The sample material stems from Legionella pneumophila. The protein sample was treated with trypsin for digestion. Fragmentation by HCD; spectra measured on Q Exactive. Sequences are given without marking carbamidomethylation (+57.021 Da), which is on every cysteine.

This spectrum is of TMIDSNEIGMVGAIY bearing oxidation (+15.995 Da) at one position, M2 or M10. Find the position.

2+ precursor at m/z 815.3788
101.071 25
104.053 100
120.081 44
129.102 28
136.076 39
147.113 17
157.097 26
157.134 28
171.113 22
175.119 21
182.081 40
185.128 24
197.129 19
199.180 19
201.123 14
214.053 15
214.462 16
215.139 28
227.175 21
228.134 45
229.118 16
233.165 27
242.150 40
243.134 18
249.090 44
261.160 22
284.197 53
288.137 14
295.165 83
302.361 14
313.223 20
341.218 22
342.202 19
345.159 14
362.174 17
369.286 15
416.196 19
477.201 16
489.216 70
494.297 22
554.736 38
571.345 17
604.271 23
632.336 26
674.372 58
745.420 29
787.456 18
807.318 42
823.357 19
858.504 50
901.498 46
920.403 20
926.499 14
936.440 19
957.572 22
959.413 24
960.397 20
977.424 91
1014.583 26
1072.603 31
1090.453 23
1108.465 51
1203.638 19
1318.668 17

What is seen for b2 at 249.090, b7 at 807.318 and b9 at 977.424 fits M2 and does not fit M10. The residue carrying it is M2: TM(+15.99)IDSNEIGMVGAIY.

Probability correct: 99%
Annotation: 104.053 [imm M], 977.424 [b9], 295.165 [y2], 1108.465 [b10], 228.134 [internal VGA], 249.090 [b2], 807.318 [b7], 182.081 [y1], 242.150 [internal GAI], 136.076 [imm Y], 959.413 [b9-H2O], 1090.453 [b10-H2O], 341.218 [internal VGAI], 920.403 [b8], 960.397 [b9-NH3], 362.174 [b3], 477.201 [b4], 345.159 [internal GMVG], 288.137 [internal GMV]